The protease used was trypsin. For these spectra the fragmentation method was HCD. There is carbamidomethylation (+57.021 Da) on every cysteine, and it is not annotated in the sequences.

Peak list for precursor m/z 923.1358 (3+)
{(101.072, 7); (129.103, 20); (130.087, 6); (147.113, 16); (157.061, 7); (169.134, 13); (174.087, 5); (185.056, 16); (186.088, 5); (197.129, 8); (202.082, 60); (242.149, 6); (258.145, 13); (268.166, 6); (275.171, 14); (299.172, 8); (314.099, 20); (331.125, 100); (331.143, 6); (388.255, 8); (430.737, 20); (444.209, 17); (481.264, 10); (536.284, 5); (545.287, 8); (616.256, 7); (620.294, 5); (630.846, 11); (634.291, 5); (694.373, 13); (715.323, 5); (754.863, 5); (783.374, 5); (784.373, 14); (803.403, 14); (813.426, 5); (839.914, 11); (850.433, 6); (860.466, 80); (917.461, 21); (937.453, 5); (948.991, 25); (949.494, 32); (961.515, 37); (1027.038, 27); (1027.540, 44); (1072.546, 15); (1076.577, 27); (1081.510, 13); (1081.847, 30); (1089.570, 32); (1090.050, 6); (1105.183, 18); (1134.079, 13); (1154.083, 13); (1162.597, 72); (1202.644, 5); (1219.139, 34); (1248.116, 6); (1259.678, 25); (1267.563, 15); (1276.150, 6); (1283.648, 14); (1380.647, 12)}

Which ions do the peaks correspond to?
y1 = 147.113; y2 = 275.171; y3 = 388.255; y7 = 860.466; y7++ = 430.737; y8 = 961.515; y8++ = 481.264; y9 = 1089.570; y9++ = 545.287; y11 = 1259.678; y12++ = 694.373; y16++ = 948.991; y18++ = 1027.038; y19++ = 1076.577; y20++ = 1134.079; y21++ = 1162.597; y22++ = 1219.139; y23++ = 1283.648; b2 = 202.082; b3 = 331.125; b4 = 444.209; b6 = 616.256; b7 = 715.323; b12 = 1267.563; b12++ = 634.291; b13 = 1380.647; b14++ = 754.863; b15++ = 783.374; b16++ = 839.914; y1-H2O = 129.103; y1-NH3 = 130.087; y2-NH3 = 258.145; y9-NH3 = 1072.546; y9-H2O++ = 536.284; y21-NH3++ = 1154.083; b2-NH3 = 185.056; b3-NH3 = 314.099; a2 = 174.087; p-NH3+++ = 917.461; internal QG = 186.088; internal LQ = 242.149; internal LQG = 299.172; imm Q = 101.072; y16++ 13C = 949.494; y18++ 13C = 1027.540

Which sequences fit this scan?
  SNELGDVGVHCVLQGLQTPSCKIQK [0.99]

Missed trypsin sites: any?
1, after K22.

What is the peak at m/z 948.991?
You are looking at y16++ at m/z 948.991, which corresponds to the last 16 residues (HCVLQGLQTPSCKIQK), charge 2+.

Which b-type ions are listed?
b2, b3, b4, b6, b7, b12, b13, b14, b15 and b16.

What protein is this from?
Ribonuclease inhibitor (RNH1, P13489), residues 65 to 89.